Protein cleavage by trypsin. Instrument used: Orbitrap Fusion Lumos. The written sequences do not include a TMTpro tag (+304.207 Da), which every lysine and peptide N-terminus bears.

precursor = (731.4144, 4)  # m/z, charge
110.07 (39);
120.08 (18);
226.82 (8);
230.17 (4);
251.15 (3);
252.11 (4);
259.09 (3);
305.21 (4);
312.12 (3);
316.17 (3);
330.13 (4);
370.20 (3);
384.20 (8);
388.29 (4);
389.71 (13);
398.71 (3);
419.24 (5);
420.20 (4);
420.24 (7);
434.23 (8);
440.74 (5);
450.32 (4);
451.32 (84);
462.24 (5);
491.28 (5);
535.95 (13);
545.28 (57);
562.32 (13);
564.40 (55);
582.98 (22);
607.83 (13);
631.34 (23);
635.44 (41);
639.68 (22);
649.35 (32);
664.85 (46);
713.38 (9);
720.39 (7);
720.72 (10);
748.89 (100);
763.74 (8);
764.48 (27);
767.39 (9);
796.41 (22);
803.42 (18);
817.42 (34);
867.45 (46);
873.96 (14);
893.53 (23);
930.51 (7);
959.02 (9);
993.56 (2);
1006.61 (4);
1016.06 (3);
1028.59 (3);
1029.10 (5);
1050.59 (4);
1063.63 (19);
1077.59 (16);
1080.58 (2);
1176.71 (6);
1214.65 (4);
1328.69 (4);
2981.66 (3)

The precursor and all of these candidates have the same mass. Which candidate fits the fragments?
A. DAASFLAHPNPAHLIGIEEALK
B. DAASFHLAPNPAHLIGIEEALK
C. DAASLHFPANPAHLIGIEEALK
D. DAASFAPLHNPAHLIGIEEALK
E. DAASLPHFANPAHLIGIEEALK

Candidate D: DAASFAPLHNPAHLIGIEEALK. Compare the matched b and y ions: 27 for A, 27 for B, 26 for C, 30 for D and 26 for E.

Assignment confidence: very high
Interpreted peaks: {"110.07": "H immonium", "120.08": "F immonium", "251.15": "int. LH", "252.11": "int. HN", "259.09": "int. EE", "305.21": "tag ion", "312.12": "int. EEA-H2O", "330.13": "int. EEA", "419.24": "int. APLH", "420.20": "int. HNPA", "420.24": "b1", "451.32": "y1", "462.24": "int. PLHN", "491.28": "b2", "545.28": "b13 3+", "562.32": "b3", "564.40": "y2", "582.98": "b14 3+", "607.83": "b9 2+", "631.34": "b4-H2O", "635.44": "y3", "639.68": "b16 3+", "649.35": "b4", "664.85": "b10 2+", "713.38": "b11 2+", "720.39": "b18 3+", "720.72": "b18 3+ isotope", "748.89": "b12 2+", "764.48": "y4", "796.41": "b5", "817.42": "b13 2+", "867.45": "b6", "873.96": "b14 2+", "893.53": "y5", "930.51": "b15 2+", "959.02": "b16 2+", "1006.61": "y6", "1028.59": "y16 2+", "1029.10": "y16 2+ isotope", "1063.63": "y7", "1077.59": "b8", "1176.71": "y8", "1214.65": "b9", "1328.69": "b10"}